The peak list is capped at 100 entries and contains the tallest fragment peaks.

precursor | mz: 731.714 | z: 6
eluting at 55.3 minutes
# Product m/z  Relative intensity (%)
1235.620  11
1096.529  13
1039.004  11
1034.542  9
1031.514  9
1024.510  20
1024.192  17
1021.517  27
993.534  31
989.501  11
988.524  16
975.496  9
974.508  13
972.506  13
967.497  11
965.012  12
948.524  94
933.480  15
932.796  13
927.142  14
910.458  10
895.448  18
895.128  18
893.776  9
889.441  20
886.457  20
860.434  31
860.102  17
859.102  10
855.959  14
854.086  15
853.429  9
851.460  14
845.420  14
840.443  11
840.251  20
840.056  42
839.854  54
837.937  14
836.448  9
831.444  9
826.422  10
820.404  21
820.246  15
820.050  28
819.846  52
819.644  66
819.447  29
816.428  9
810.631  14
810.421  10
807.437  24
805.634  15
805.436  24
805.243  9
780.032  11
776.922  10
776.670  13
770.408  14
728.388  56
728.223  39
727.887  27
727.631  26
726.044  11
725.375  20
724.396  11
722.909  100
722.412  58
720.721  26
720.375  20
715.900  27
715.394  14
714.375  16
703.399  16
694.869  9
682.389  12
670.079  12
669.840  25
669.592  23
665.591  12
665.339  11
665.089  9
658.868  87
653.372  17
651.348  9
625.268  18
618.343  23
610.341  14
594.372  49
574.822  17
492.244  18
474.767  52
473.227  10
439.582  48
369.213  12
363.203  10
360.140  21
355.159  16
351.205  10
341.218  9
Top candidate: TEELKPQVEEKHLEELEEKSATPPPAEPASLPQEPPKPR
Confidence in the match: very likely, 90%
Molecular formula: C193H310N50O66; Share of listed intensity explained: 28%; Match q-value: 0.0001; Organism: Mus musculus; Neutral mass: 4384.240 Da; Residues the ladder does not order: T1-E3, K5-Q7, V8-E15, L16-E17, E18-T22, P25-E27, S30-L31, Q33-E34, P35-R39
Matched peaks: y5 at 594.372; y7 at 851.460; y8 at 948.524; y8++ at 474.767; y10++ at 574.822; y11++ at 610.341; y12++ at 658.868; y12+++ at 439.582; y15++ at 807.437; y16++ at 855.959; b3 at 360.140; b4 at 473.227; b7 at 826.422; b15++ at 910.458; b17++ at 1031.514; b22+++ at 860.102; y13-H2O++ at 714.375; internal PQE at 355.159; internal PPPA at 363.203; internal PASL at 369.213; internal PPPAE at 492.244; b22+++ isotope at 860.434

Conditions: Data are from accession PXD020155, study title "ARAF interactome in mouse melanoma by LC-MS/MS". This sample is of Mus musculus origin. Sample conditions: strain: NRAS-mutated mouse melanoma cells; material: cultured melanoma cells; medium: HAM F-12 with 10% fetal bovine serum; extract: anti-ARAF immunoprecipitation, on-bead tryptic digest. Proteins were digested with trypsin. Fragmentation: HCD; instrument: Q Exactive HF-X.